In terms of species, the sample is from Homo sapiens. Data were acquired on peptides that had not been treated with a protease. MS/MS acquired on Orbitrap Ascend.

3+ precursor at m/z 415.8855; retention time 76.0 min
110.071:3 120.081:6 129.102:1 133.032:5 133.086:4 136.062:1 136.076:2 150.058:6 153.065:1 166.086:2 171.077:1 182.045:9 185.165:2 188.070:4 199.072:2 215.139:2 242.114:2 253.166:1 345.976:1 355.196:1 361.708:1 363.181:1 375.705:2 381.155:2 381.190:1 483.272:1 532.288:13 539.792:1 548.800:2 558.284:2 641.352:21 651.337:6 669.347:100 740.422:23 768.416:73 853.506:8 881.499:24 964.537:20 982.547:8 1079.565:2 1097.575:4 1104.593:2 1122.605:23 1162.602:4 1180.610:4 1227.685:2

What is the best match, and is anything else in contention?
IRFDHVITNM
Est. probability: 99%
Next best: none

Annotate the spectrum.
- 150.058: y1
- 532.288: b4
- 669.347: b5
- 768.416: b6
- 881.499: b7
- 982.547: b8
- 548.800: b9++
- 253.166: b2-NH3
- 651.337: b5-H2O
- 375.705: b6-H2O++
- 964.537: b8-H2O
- 1079.565: b9-NH3
- 539.792: b9-H2O++
- 641.352: a5
- 740.422: a6
- 853.506: a7
- 215.139: int(IT)
- 110.071: imm H
- 120.081: imm F

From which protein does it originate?
Complement C1q subcomponent subunit B (C1QB, P02746), residues 140 to 149.